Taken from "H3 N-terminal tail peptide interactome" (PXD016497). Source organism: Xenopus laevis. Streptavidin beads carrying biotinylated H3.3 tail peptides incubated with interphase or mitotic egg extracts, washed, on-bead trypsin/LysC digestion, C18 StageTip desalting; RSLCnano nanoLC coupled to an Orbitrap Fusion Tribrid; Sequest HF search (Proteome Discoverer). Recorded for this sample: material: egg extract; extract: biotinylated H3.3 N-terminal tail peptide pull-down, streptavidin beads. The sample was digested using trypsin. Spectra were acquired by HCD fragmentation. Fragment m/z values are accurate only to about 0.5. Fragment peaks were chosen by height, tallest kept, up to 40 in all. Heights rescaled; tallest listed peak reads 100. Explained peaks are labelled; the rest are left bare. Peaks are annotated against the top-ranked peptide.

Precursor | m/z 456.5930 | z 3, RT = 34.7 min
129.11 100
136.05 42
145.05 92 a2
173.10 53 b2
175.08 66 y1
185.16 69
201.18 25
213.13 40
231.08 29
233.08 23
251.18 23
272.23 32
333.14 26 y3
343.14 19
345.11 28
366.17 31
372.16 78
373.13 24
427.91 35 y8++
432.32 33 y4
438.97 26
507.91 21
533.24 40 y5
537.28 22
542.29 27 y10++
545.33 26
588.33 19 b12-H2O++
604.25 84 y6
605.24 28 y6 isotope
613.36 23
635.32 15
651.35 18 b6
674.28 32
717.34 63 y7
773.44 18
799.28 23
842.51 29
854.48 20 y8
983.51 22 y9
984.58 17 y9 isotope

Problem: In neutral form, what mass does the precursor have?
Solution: 1366.757 Da, which is the difference m/z − 1.00728 multiplied by 3.

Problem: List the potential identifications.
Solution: TALVEHLATVTGR [99%]

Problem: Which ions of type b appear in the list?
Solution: b2 and b6.

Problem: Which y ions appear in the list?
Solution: y1, y3, y4, y5, y6, y7, y8, y9 and y10.